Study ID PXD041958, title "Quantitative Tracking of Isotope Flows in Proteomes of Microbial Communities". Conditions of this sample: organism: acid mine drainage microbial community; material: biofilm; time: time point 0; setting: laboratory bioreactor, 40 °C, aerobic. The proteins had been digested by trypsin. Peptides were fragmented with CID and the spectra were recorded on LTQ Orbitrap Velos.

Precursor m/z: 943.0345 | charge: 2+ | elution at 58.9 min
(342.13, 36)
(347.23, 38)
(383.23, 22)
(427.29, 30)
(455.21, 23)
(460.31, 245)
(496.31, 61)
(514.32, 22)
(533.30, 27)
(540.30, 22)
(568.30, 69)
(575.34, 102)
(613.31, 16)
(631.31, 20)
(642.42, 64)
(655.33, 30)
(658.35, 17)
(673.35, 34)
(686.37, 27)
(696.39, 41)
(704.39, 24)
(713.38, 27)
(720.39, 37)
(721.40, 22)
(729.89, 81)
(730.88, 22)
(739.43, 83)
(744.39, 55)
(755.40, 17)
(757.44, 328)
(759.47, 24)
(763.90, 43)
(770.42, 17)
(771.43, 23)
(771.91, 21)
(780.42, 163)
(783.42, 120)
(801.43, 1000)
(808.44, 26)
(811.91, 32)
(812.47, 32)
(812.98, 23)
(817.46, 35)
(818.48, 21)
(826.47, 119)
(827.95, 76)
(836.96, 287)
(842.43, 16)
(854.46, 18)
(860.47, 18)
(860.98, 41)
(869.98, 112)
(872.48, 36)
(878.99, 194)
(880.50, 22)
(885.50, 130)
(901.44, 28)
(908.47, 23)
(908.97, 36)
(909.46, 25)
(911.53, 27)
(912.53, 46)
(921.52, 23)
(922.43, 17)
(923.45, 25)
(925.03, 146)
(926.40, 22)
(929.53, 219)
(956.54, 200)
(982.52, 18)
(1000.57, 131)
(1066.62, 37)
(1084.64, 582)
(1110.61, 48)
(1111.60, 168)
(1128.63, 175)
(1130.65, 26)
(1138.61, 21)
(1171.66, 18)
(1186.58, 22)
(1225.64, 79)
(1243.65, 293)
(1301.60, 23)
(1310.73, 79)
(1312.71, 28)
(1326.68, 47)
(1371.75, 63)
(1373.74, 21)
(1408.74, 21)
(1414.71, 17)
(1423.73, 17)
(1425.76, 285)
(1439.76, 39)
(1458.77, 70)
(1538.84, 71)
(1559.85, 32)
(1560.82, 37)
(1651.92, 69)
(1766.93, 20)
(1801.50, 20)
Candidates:
1) LVLTSKDQAKPEDLLSK (0.99)
Modified residues: none | Monoisotopic mass: 1884.0568 Da | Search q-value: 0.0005 | Neutral mass: 1884.054 Da | Order not fixed by the main ion series: L1-V2
Fragment assignments:
y3 347.23
y4 460.31
y5 575.34
y6 704.39
y7 801.43
y8 929.53
y9 1000.57
y10 1128.63
y11 1243.65
y12 1371.75
y12++ 686.37
y13 1458.77
y13++ 729.89
y14++ 780.42
y15++ 836.96
b4 427.29
b5 514.32
b6 642.42
b7 757.44
b8 885.50
b9 956.54
b10 1084.64
b12 1310.73
b13 1425.76
b13++ 713.38
b14 1538.84
b15 1651.92
b15++ 826.47
b16++ 869.98
y7-H2O 783.42
y8-H2O 911.53
y10-H2O 1110.61
y10-NH3 1111.60
y11-H2O 1225.64
y14-NH3++ 771.91
y15-H2O++ 827.95
b5-H2O 496.31
b7-H2O 739.43
b10-H2O 1066.62
b13-NH3 1408.74
b15-H2O++ 817.46
b16-H2O++ 860.98
int. PED 342.13
int. PEDL 455.21
int. PEDLL 568.30
int. PEDLLS 655.33